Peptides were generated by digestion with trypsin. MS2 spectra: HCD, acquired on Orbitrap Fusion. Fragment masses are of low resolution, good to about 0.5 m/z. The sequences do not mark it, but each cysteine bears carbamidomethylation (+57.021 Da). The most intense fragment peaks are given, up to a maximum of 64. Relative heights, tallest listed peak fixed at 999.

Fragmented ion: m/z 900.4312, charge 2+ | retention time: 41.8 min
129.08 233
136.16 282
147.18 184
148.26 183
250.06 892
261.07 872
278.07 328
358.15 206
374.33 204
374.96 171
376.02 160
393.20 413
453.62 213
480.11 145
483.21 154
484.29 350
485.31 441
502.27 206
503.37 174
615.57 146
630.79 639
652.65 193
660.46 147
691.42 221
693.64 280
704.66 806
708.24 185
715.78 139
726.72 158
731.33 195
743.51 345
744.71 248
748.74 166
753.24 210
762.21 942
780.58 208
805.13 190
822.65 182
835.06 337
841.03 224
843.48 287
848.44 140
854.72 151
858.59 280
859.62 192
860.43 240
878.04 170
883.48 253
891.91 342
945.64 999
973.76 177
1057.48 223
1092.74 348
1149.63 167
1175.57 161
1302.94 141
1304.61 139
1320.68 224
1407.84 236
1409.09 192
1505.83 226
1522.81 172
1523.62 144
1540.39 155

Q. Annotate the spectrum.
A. 129.08 -> y1-H2O, 136.16 -> imm. Y, 147.18 -> y1, 250.06 -> a2, 261.07 -> y2 or b2-NH3, 278.07 -> b2, 374.33 -> y3, 393.20 -> b3, 480.11 -> b4, 484.29 -> y4-H2O, 485.31 -> y4-NH3, 502.27 -> y4, 630.79 -> y5, 691.42 -> b6-NH3, 704.66 -> y12 2+, 708.24 -> b6, 743.51 -> y6, 762.21 -> y13 2+, 843.48 -> y14 2+, 858.59 -> y7, 859.62 -> y7 13C, 891.91 -> precursor-H2O 2+, 945.64 -> y8, 1057.48 -> b9, 1092.74 -> y9, 1320.68 -> y11, 1407.84 -> y12, 1505.83 -> y13-NH3, 1522.81 -> y13, 1523.62 -> y13 13C

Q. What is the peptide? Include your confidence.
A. NYDSNNFSDLKQINK, 0.99

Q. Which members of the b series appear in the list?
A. b2, b3, b4, b6 and b9.

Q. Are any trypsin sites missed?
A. Uncut after K11; total 1.

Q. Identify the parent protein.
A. Methanol dehydrogenase, alpha subunit (mxaF, A0A1P8QPB7), residues 47 to 61; number of other genes with the same peptide: 1.

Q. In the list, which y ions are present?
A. y1, y3, y4, y5, y6, y7, y8, y9, y11, y12, y13 and y14.